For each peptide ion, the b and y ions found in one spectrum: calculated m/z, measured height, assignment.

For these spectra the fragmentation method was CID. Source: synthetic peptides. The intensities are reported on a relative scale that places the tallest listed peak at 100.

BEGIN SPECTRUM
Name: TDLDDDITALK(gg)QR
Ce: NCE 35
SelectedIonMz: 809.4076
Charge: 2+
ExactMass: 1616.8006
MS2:
[303.1775,12] [y2+]
[330.1660,2] [b3+]
[445.1929,8] [b4+]
[545.3154,75] [y3+]
[560.2198,8] [b5+]
[587.3148,2] [y9++]
[644.8282,6] [y10++]
[658.3995,53] [y4+]
[675.2468,17] [b6+]
[701.3702,23] [y11++]
[729.4366,53] [y5+]
[758.8837,3] [y12++]
[788.3309,19] [b7+]
[830.4843,100] [y6+]
[889.3785,9] [b8+]
[943.5684,23] [y7+]
[960.4156,13] [b9+]
[1058.5953,17] [y8+]
[1073.4998,14] [b10+]
[1173.6222,12] [y9+]
[1288.6492,7] [y10+]
[1315.6376,9] [b11+]
[1443.6962,4] [b12+]
END SPECTRUM

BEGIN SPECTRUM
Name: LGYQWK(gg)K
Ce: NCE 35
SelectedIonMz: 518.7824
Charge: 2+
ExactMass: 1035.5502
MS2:
[147.1128,2] [y1+]
[171.1128,5] [b2+]
[334.1761,17] [b3+]
[352.1979,4] [y4++]
[389.2507,25] [y2+]
[433.7296,100] [y5++]
[445.7296,3] [b6++]
[462.2347,84] [b4+]
[575.3300,93] [y3+]
[648.3140,10] [b5+]
[703.3886,49] [y4+]
[866.4519,20] [y5+]
[890.4519,32] [b6+]
[923.4734,24] [y6+]
END SPECTRUM

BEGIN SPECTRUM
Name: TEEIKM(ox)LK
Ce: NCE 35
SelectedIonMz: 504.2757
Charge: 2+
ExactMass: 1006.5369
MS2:
[147.1128,2] [y1+]
[231.0975,52] [b2+]
[260.1969,6] [y2+]
[324.7093,5] [y5++]
[360.1401,34] [b3+]
[389.2306,43] [y6++]
[407.2323,22] [y3+]
[453.7519,21] [y7++]
[473.2242,81] [b4+]
[535.3272,41] [y4+]
[601.3192,2] [b5+]
[648.4113,52] [y5+]
[748.3546,6] [b6+]
[777.4539,100] [y6+]
[861.4387,17] [b7+]
[906.4965,2] [y7+]
END SPECTRUM

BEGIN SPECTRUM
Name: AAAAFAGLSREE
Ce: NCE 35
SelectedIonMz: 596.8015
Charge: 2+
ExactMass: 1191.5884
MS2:
[214.1186,5] [b3+]
[277.1030,18] [y2+]
[285.1557,11] [b4+]
[432.2242,30] [b5+]
[433.2041,63] [y3+]
[454.7273,3] [y8++]
[458.7536,16] [b10++]
[490.2458,3] [y9++]
[503.2613,55] [b6+]
[520.2361,61] [y4+]
[523.2749,77] [b11++]
[525.7643,8] [y10++]
[560.2827,15] [b7+]
[561.2829,7] [y11++]
[633.3203,17] [y5+]
[673.3668,51] [b8+]
[690.3417,99] [y6+]
[760.3988,36] [b9+]
[761.3788,78] [y7+]
[908.4472,34] [y8+]
[916.4999,100] [b10+]
[979.4843,8] [y9+]
[1045.5425,36] [b11+]
[1050.5215,5] [y10+]
END SPECTRUM

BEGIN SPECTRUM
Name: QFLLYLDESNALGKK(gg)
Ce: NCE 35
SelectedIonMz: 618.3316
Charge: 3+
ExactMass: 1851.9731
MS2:
[261.1557,2] [y1+]
[276.1343,2] [b2+]
[315.7003,2] [y5++]
[372.7218,6] [y6++]
[389.2507,6] [y2+]
[416.2378,4] [y7++]
[446.2722,32] [y3+]
[480.7591,8] [y8++]
[502.3024,3] [b4+]
[538.2725,17] [y9++]
[559.3562,31] [y4+]
[594.8146,42] [y10++]
[630.3933,14] [y5+]
[665.3657,2] [b5+]
[676.3463,100] [y11++]
[744.4363,9] [y6+]
[778.4498,2] [b6+]
[789.4303,37] [y13++]
[796.9196,3] [b14++]
[831.4683,7] [y7+]
[862.9645,5] [y14++]
[893.4767,1] [b7+]
[960.5109,2] [y8+]
[1075.5378,3] [y9+]
END SPECTRUM

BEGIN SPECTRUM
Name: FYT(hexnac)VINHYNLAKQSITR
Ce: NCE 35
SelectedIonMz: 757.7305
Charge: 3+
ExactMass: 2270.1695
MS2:
[238.6450,1] [y4++]
[276.1666,4] [y2+]
[302.6743,2] [y5++]
[311.1390,10] [b2+]
[366.7218,4] [y6++]
[389.2507,5] [y3+]
[402.2403,6] [y7++]
[458.7823,8] [y8++]
[476.2827,14] [y4+]
[515.8038,5] [y9++]
[539.7639,8] [b7++]
[597.3355,15] [y10++]
[604.3413,24] [y5+]
[615.2661,10] [b3+]
[621.2955,13] [b8++]
[665.8649,11] [y11++]
[678.3170,12] [b9++]
[714.3345,19] [b4+]
[722.8864,67] [y12++]
[732.4363,21] [y6+]
[734.8590,8] [b10++]
[770.3776,1] [b11++]
[779.4285,45] [y13++]
[803.4734,14] [y7+]
[827.4185,3] [b5+]
[828.9626,100] [y14++]
[834.4250,5] [b12++]
[898.4543,8] [b13++]
[916.5574,8] [y8+]
[941.4615,30] [b6+]
[981.0262,59] [y15++]
[998.5124,3] [b15++]
[1030.6003,12] [y9+]
[1049.0363,6] [b16++]
[1062.5579,2] [y16++]
[1078.5204,3] [b7+]
[1193.6637,6] [y10+]
[1330.7227,5] [y11+]
[1444.7655,6] [y12+]
[1539.7478,2] [b11+]
[1667.8428,2] [b12+]
END SPECTRUM

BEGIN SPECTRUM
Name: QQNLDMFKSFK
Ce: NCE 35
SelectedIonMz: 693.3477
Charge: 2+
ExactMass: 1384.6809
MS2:
[381.2133,33] [y3+]
[787.4171,100] [y6+]
[902.4440,67] [y7+]
[1129.5710,33] [y9+]
END SPECTRUM

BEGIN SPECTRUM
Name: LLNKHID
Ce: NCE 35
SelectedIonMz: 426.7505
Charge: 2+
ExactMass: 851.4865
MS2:
[134.0448,5] [y1+]
[227.1754,25] [b2+]
[235.1603,2] [b4++]
[247.1288,17] [y2+]
[303.6897,7] [b5++]
[313.6665,13] [y5++]
[341.2183,7] [b3+]
[360.2318,100] [b6++]
[370.2085,31] [y6++]
[384.1878,17] [y3+]
[469.3133,5] [b4+]
[512.2827,7] [y4+]
[606.3722,29] [b5+]
[626.3256,78] [y5+]
[719.4563,10] [b6+]
[739.4097,10] [y6+]
END SPECTRUM

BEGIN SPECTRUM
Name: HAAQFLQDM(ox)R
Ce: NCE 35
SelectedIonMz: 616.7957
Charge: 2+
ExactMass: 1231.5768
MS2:
[209.1033,45] [b2+]
[280.1404,7] [b3+]
[322.1544,68] [y2+]
[408.1990,16] [b4+]
[437.1813,8] [y3+]
[512.7477,1] [y8++]
[548.2662,3] [y9++]
[555.2674,16] [b5+]
[565.2399,19] [y4+]
[668.3515,16] [b6+]
[678.3239,20] [y5+]
[796.4100,11] [b7+]
[825.3923,29] [y6+]
[911.4370,100] [b8+]
[953.4509,24] [y7+]
[1024.4880,84] [y8+]
[1058.4724,3] [b9+]
[1095.5251,22] [y9+]
END SPECTRUM

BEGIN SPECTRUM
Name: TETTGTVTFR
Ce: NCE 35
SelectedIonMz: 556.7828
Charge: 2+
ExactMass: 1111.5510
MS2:
[231.0975,33] [b2+]
[322.1874,6] [y2+]
[332.1452,9] [b3+]
[423.2350,18] [y3+]
[433.1929,21] [b4+]
[441.7376,10] [y8++]
[490.2144,3] [b5+]
[506.2589,1] [y9++]
[522.3035,11] [y4+]
[591.2620,3] [b6+]
[623.3511,10] [y5+]
[680.3726,34] [y6+]
[690.3304,5] [b7+]
[781.4203,27] [y7+]
[791.3781,3] [b8+]
[882.4680,100] [y8+]
END SPECTRUM

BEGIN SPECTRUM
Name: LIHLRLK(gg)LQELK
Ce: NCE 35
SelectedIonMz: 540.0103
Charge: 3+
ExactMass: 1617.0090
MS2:
[227.1754,5] [b2+]
[260.1969,18] [y2+]
[317.2134,2] [b5++]
[364.2343,11] [b3+]
[477.3184,2] [b4+]
[493.3057,2] [y7++]
[494.8244,5] [b7++]
[517.2980,4] [y4+]
[571.3562,14] [y8++]
[615.3957,4] [b9++]
[627.8983,32] [y9++]
[630.3821,4] [y5+]
[633.4195,2] [b5+]
[679.9170,23] [b10++]
[696.4277,100] [y10++]
[736.4590,5] [b11++]
[746.5035,2] [b6+]
[752.9697,9] [y11++]
END SPECTRUM

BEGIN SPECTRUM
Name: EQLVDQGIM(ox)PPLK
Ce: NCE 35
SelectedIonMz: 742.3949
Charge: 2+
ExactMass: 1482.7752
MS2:
[258.1085,4] [b2+]
[357.2496,3] [y3+]
[371.1925,6] [b3+]
[454.3024,100] [y4+]
[470.2609,7] [b4+]
[507.7681,1] [y9++]
[557.3022,4] [y10++]
[585.2878,6] [b5+]
[601.3378,69] [y5+]
[613.8443,14] [y11++]
[677.8736,2] [y12++]
[713.3464,11] [b6+]
[714.4219,20] [y6+]
[770.3679,4] [b7+]
[771.4433,63] [y7+]
[883.4520,17] [b8+]
[899.5019,24] [y8+]
[1014.5289,87] [y9+]
[1030.4874,40] [b9+]
[1113.5973,21] [y10+]
[1226.6813,13] [y11+]
[1337.6770,4] [b12+]
END SPECTRUM